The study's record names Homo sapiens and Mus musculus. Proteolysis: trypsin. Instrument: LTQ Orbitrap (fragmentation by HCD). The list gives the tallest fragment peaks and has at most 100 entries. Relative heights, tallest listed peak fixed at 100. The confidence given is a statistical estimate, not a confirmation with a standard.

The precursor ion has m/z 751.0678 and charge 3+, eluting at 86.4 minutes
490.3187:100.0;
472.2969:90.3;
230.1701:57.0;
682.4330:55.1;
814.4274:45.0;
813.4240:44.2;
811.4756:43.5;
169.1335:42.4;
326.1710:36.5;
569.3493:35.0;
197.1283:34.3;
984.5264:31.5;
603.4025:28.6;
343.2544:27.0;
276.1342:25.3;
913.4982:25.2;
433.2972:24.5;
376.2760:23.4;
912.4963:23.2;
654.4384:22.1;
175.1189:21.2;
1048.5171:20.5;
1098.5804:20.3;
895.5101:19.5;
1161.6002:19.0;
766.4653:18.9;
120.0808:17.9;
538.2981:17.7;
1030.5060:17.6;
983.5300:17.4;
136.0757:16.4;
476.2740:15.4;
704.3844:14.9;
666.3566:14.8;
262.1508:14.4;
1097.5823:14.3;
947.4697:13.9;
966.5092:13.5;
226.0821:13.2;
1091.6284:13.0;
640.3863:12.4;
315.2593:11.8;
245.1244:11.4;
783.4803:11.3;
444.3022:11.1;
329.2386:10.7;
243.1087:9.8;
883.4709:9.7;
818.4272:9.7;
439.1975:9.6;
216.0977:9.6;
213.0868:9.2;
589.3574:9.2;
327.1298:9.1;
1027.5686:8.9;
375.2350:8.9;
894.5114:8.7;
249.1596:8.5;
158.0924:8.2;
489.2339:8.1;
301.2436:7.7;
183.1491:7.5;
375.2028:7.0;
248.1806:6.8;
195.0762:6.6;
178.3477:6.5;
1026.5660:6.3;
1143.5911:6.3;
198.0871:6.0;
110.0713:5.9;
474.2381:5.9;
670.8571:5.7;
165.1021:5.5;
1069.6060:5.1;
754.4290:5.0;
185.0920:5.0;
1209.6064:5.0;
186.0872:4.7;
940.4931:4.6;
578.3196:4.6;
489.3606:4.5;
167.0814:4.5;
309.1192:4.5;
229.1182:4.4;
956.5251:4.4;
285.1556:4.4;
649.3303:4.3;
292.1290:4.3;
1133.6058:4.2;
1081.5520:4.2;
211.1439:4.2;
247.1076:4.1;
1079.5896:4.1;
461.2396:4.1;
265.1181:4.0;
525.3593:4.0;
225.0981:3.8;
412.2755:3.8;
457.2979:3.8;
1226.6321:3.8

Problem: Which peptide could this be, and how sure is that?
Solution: [TMT6plex]-LEPIETNQNAVFQYISR
Conf.: 0.99
Not ruled out: none found

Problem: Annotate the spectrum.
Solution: 120.08 = immonium F, 136.08 = immonium Y, 158.09 = y1-NH3, 175.12 = y1, 230.17 = intact tag, 245.12 = y2-NH3, 262.15 = y2, 285.16 = NAV internal, 315.26 = a1, 343.25 = b1, 375.20 = VFQ internal, 375.24 = y3, 439.20 = FQY internal, 444.30 = a2, 472.30 = b2, 538.30 = y4, 569.35 = b3, 649.33 = y5-NH3, 654.44 = a4, 666.36 = y5, 682.43 = b4, 783.48 = a5, 811.48 = b5, 813.42 = y6, 814.43 = y6+i, 894.51 = b6-H2O, 912.50 = y7, 913.50 = y7+i, 966.51 = y8-NH3, 983.53 = y8, 1026.57 = b7, 1097.58 = y9

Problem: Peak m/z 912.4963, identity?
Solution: The ion y7 gives the peak at m/z 912.4963; it corresponds to the last 7 residues (VFQYISR), charge 1+.

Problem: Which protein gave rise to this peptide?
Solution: Zinc finger protein 800 (ZNF800, Q2TB10, Homo sapiens), residues 133 to 149 (other genes whose proteins hold it: 1).